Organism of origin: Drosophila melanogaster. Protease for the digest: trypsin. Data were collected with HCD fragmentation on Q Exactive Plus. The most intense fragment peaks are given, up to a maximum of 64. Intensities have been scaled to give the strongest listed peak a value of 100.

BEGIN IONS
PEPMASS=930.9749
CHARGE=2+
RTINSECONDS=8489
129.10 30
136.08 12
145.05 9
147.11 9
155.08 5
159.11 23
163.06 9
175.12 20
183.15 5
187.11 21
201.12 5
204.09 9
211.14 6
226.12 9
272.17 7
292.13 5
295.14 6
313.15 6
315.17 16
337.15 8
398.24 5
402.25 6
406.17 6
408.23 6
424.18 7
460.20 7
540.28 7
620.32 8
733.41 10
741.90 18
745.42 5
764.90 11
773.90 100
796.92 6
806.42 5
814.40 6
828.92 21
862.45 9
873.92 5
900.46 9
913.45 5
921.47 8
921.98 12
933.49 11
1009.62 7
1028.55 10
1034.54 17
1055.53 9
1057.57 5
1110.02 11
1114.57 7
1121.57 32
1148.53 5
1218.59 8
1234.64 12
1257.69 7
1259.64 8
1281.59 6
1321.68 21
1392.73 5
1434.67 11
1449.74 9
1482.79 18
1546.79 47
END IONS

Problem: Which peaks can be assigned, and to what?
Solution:
y15(2+): 773.90
y15: 1546.79
y10: 1121.57
a2: 159.11
y16-H2O(2+): 828.92
y12: 1321.68
b2: 187.11
y1: 175.12
y15-CH4SO: 1482.79
y15-CH4SO(2+): 741.90
y9: 1034.54
b3: 315.17
y11: 1234.64
prec-H2O(2+): 921.98
y15-H2O(2+): 764.90
y8: 933.49
y6: 733.41
internal-QP: 226.12
y7: 862.45
y14: 1449.74
y5: 620.32
y12-CH4SO: 1257.69
b6: 540.28
y3: 402.25
internal-PGAS: 313.15
y13: 1392.73
internal-SL: 201.12
internal-PG: 155.08
y10-CH4SO: 1057.57

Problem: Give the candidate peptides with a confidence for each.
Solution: SVQPGASLSTAELAM(ox)LNR (0.99)

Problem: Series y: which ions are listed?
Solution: y1, y3, y5, y6, y7, y8, y9, y10, y11, y12, y13, y14 and y15.

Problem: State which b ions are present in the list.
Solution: b2, b3 and b6.

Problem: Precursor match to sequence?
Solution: m/z calculated: 930.9778. Resulting error: -3.1 ppm.